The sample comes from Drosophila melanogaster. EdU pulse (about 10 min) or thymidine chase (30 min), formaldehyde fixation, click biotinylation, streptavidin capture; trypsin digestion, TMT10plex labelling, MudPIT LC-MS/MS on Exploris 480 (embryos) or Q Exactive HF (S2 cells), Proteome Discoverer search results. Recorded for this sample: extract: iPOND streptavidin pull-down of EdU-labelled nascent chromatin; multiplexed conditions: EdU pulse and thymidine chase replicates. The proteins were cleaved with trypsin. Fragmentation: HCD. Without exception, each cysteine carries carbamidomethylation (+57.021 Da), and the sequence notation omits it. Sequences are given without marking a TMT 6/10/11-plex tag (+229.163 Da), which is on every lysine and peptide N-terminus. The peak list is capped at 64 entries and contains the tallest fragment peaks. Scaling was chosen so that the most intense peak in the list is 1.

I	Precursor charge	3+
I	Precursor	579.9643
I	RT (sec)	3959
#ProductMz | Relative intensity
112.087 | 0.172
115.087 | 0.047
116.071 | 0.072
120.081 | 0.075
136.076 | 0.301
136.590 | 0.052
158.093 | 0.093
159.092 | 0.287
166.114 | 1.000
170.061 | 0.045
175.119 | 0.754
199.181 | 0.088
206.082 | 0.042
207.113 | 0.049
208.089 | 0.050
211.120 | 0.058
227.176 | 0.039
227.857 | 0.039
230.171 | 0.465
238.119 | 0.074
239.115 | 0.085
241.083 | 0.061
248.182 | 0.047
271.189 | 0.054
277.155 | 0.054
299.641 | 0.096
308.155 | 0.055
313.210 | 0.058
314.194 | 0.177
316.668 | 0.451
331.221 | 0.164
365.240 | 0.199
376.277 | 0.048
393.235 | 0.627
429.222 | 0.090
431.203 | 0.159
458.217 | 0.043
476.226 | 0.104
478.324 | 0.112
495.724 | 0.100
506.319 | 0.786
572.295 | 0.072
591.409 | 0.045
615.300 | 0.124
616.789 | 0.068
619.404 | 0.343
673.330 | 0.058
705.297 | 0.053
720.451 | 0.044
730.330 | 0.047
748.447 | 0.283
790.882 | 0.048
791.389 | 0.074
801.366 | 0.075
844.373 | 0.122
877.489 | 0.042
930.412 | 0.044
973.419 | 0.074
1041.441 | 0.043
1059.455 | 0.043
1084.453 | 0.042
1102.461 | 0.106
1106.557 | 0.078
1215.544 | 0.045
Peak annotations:
| m/z | ion |
|---|---|
| 175.119 | y1 |
| 331.221 | y2 |
| 166.114 | y2 2+ |
| 316.668 | y4 2+ |
| 431.203 | y7 2+ |
| 495.724 | y8 2+ |
| 616.789 | y10 2+ |
| 673.330 | y11 2+ |
| 393.235 | b1 |
| 506.319 | b2 |
| 619.404 | b3 |
| 748.447 | b4 |
| 877.489 | b5 |
| 1106.557 | b8 |
| 158.093 | y1-NH3 |
| 313.210 | y2-H2O |
| 314.194 | y2-NH3 |
| 429.222 | y3-NH3 |
| 615.300 | y4-NH3 |
| 308.155 | y4-NH3 2+ |
| 730.330 | y5-NH3 |
| 844.373 | y7-NH3 |
| 973.419 | y8-NH3 |
| 1102.461 | y9-NH3 |
| 1215.544 | y10-NH3 |
| 365.240 | a1 |
| 478.324 | a2 |
| 591.409 | a3 |
| 720.451 | a4 |
| 199.181 | int. LI-CO |
| 227.176 | int. LI |
| 458.217 | int. WDR |
| 112.087 | imm. R-NH3 |
| 136.076 | imm. Y |
| 159.092 | imm. W |
| 230.171 | tag ion |
Match: YLIEEGGDWDRR
Probability correct: 0.99
Chemical formula: C74[13C]4H117N20[15N]O24
Calculated mass: 1736.8685 Da
Share of listed intensity explained: 82%
Protein match: 26S proteasome non-ATPase regulatory subunit 6 (Rpn7, Q9V3G7)